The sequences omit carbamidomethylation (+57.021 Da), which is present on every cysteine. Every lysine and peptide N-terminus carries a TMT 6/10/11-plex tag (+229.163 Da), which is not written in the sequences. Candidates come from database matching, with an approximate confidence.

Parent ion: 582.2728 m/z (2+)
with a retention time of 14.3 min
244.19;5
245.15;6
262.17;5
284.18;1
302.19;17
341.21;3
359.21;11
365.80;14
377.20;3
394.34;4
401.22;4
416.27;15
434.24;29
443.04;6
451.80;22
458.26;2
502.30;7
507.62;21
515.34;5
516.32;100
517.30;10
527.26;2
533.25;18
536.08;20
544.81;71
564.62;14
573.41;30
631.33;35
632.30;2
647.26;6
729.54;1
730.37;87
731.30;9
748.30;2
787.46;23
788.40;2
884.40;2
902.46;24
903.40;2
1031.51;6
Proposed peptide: DATNVGDEGG
Estimated probability: 99%
Other contenders: nothing close
Mods: only the fixed ones
Formula: C43[13C]4H75N12[15N]O21
Monoisotopic mass: 1162.5305 Da
Precursor error: +0.5 ppm
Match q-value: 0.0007
Measured neutral mass: 1162.531 Da
Peptide ends: one end was not made by the enzyme
Residues whose order the peaks leave open: D1-A2
Fragment annotation: 262.17 is y3, 377.20 is y4, 434.24 is y5, 533.25 is y6, 647.26 is y7, 748.30 is y8, 416.27 is b2, 517.30 is b3, 631.33 is b4, 730.37 is b5, 787.46 is b6, 902.46 is b7, 1031.51 is b8, 244.19 is y3-18, 245.15 is y3-17, 359.21 is y4-18, 515.34 is y6-18, 884.40 is b7-18, 573.41 is precursor-18^2+, 632.30 is b4 isotope, 788.40 is b6 isotope, 903.40 is b7 isotope

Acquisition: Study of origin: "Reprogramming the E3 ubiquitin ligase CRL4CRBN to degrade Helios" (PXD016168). Origin (species): Homo sapiens. The sample: run type: fraction series; strain: Jurkat; material: cells; health: T-cell acute lymphoblastic leukemia cell line; time: 4 hours; tmt channels: vehicle (DMSO) x3, ALV1 1 µM, ALV2 1 µM; fraction: 5. The enzyme used for digestion was trypsin. How were the spectra acquired? On Orbitrap Fusion Lumos, using CID. Fragment m/z values are accurate only to about 0.5.